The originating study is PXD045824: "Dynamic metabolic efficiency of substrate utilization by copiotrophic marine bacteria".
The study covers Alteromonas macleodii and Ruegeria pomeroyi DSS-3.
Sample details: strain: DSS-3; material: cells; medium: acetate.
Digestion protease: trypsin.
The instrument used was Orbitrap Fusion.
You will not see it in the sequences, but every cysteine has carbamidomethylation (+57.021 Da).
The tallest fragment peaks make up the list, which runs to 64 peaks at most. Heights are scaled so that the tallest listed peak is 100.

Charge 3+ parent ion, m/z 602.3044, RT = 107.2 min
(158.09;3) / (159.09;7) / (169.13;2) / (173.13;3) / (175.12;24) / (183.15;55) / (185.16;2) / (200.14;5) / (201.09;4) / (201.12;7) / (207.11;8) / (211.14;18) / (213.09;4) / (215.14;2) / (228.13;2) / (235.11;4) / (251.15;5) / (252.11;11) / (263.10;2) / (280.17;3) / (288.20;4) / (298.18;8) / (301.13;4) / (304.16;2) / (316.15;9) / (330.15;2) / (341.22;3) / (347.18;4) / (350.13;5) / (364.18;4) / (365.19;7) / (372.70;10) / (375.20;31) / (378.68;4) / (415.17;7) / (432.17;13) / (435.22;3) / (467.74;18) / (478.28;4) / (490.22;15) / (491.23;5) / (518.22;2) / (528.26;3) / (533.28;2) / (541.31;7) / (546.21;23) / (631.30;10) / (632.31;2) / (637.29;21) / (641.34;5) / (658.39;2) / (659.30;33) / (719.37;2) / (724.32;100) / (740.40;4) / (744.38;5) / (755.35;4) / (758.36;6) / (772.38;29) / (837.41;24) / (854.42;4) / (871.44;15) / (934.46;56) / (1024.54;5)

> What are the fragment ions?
[(158.09, "y1-NH3"), (173.13, "int(IS-CO)"), (175.12, "y1"), (183.15, "int(PI-CO)"), (200.14, "int(NI-CO)"), (201.09, "int(AE)"), (201.12, "int(IS)"), (207.11, "int(SF-CO)"), (211.14, "int(PI)"), (228.13, "int(NI)"), (235.11, "int(SF)"), (252.11, "int(HN)"), (263.10, "int(FD)"), (280.17, "int(PIS-H2O)"), (298.18, "int(PIS)"), (301.13, "int(YH)"), (304.16, "y2"), (330.15, "b5^2+"), (341.22, "int(NIL)"), (350.13, "int(SFD)"), (365.19, "int(HNI)"), (375.20, "y3"), (415.17, "int(YHN)"), (432.17, "b3"), (467.74, "y8^2+"), (478.28, "int(HNIL)"), (490.22, "y4"), (518.22, "a4"), (528.26, "int(YHNI)"), (546.21, "b4"), (631.30, "a5"), (637.29, "y5"), (659.30, "b5"), (724.32, "y6"), (744.38, "a6"), (755.35, "b6-NH3"), (772.38, "b6"), (837.41, "y7"), (854.42, "b7-NH3"), (871.44, "b7"), (934.46, "y8")]

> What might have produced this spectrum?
{"MYHNILVPISFDAER": "almost certain"}

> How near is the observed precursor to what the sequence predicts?
theoretical_mz=602.3065; error=-3.6 ppm.

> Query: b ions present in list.
b3, b4, b5, b6 and b7.